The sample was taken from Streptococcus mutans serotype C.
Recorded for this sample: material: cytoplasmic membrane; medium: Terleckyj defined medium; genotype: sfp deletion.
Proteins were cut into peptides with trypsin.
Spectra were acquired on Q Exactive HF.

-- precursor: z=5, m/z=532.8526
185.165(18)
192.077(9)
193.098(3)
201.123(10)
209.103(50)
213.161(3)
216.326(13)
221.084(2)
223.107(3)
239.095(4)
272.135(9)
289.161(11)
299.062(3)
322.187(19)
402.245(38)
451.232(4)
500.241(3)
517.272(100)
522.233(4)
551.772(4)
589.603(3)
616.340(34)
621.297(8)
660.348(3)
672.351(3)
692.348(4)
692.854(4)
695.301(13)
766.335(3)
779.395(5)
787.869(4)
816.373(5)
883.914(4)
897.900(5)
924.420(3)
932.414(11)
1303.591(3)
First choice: AHLEEDAGKNTHGVDGYSYVDLNR
Probability: 99%
Modifications: none; Theoretical neutral mass: 2659.2263 Da; Matched intensity: 74%; Cleavages seen: 13 of 23; Protein match: Aspartyl/glutamyl-tRNA(Asn/Gln) amidotransferase subunit B (gatB, A0AAX1K3D7); Location: 122-145; Observed mass: 2659.227 Da; Residues whose order the peaks leave open: A1-H2, E5-D6, G8-H12, G13-D15, S18-Y19, N23-R24
Ion assignments:
mz,ion
209.10,b2
272.14,y2-NH3
289.16,y2
322.19,b3
402.25,y3
451.23,b4
500.24,y4-NH3
517.27,y4
616.34,y5
695.30,b6
766.34,b7
787.87,b15^2
816.37,b16^2
897.90,b17^2
932.41,b18-H2O^2
1303.59,b12